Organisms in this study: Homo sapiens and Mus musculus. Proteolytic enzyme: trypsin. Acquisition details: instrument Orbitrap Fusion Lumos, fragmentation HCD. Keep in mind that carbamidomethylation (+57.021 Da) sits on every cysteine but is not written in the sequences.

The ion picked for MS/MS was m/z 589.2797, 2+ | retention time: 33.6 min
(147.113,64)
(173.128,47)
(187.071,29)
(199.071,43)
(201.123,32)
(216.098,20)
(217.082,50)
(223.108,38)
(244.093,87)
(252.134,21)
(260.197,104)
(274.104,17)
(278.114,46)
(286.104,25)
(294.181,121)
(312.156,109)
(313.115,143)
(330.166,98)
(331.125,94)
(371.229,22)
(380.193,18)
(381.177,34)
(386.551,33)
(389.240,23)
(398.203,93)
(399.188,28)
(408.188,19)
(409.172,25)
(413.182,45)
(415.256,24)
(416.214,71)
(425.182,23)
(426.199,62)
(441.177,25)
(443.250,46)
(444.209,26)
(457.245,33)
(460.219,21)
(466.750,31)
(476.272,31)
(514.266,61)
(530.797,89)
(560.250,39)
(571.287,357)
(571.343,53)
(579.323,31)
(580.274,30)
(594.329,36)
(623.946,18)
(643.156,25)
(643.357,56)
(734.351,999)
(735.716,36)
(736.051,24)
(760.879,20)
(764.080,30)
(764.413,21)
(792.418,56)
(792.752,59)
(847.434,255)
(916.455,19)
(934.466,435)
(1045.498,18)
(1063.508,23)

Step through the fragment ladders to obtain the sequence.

The neutral mass calculated from the precursor m/z 589.2797 and charge 2+ is 1176.545 Da.

The y ladder begins at 19.018 (water plus a proton) and is read from the C-terminus:
y1 147.113: +128.095 = K
y2 294.181: +147.068 = F
y3 457.245: +163.064 = Y
y4 514.266: +57.021 = G
y5 571.287: +57.021 = G
y6 734.351: +163.064 = Y
y7 847.434: +113.083 = L/I
y8 934.466: +87.032 = S
y9 1063.508: +129.042 = E
Last y ion to MH+: 114.04 = maybe N, or G + G

Series: b; read from: N-terminus; start: a proton (1.007):
b ion 244.093: +243.086 = a mass that would fit D + Q, or E + N, or G + W
b ion 331.125: +87.032 = S
b ion 444.209: +113.084 = L/I

Together the steps give <114.04>ESLYGGYFK, with each open stretch written as its mass. I and L are not distinguished.

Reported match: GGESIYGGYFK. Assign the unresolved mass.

114.04: GG, 114.043 by calculation
Total: 1176.545 Da calculated, 1176.545 Da from the precursor.

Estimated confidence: 0.99
Peak assignments: 147.113 y1 | 173.128 int(SI-CO) | 187.071 int(GE) | 199.071 int(ES-H2O) | 201.123 int(SI) | 216.098 a3 | 217.082 int(ES) | 244.093 b3 | 274.104 int(GES) | 278.114 int(YGG) | 294.181 y2 | 312.156 int(ESI-H2O) | 313.115 b4-H2O | 330.166 int(ESI) | 331.125 b4 | 416.214 a5 | 425.182 int(GGYF) | 426.199 b5-H2O | 441.177 int(YGGY) | 444.209 b5 | 457.245 y3 | 514.266 y4 | 571.287 y5 | 580.274 precursor-H2O^2+ | 734.351 y6 | 847.434 y7 | 916.455 y8-H2O | 934.466 y8 | 1045.498 y9-H2O | 1063.508 y9